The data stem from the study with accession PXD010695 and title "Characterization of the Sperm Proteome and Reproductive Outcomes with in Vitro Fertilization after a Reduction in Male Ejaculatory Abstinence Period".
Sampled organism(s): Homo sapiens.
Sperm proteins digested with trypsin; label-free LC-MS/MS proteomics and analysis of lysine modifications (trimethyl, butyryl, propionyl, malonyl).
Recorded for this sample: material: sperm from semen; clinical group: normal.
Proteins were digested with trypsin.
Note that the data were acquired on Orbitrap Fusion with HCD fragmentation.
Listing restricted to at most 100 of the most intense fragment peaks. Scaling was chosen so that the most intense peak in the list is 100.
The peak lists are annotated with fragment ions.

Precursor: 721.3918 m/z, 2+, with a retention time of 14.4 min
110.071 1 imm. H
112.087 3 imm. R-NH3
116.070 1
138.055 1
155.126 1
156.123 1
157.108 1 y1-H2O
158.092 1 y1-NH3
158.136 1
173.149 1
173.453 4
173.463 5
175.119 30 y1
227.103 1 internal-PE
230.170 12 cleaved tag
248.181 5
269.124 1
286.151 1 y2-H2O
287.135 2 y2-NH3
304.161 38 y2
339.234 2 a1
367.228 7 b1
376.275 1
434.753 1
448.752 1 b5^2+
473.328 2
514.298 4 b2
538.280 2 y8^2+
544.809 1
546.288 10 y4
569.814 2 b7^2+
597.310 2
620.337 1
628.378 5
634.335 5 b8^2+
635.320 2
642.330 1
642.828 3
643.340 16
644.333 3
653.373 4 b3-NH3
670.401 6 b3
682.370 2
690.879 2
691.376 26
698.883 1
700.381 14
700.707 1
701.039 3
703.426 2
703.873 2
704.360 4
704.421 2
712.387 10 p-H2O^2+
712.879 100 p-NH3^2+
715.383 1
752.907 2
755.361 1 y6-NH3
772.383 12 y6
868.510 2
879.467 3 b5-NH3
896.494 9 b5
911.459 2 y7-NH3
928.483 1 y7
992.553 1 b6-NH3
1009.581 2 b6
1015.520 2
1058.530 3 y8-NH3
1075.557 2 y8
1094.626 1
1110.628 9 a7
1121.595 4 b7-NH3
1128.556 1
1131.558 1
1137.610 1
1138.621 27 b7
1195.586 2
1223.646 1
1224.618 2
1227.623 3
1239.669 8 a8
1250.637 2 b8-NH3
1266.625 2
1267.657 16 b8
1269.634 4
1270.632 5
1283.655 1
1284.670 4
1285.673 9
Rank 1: [TMT6plex]-HFRPELEER
Confidence in the match: 99%
Close rivals: n/a
Calculated mass: 1440.7677 Da | Explained intensity: 68% | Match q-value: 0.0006